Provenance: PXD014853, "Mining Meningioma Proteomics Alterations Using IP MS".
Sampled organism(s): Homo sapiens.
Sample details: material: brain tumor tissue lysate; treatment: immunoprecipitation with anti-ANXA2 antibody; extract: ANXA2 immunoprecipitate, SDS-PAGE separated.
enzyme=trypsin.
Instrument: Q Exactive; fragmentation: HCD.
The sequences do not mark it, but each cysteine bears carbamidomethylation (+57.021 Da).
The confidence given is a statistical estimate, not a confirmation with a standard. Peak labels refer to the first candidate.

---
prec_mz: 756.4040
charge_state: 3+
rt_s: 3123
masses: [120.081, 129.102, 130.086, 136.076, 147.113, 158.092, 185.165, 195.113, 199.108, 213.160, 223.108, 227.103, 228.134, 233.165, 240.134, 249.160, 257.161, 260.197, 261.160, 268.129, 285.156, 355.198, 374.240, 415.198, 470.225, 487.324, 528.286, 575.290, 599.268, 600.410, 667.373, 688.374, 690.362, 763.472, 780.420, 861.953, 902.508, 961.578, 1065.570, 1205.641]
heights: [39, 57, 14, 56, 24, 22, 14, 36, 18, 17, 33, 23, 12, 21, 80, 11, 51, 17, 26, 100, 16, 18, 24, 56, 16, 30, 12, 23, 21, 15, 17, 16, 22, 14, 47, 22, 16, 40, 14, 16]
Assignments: nothing assigned
Putative IDs: unassigned
Measured neutral mass: 2266.190 Da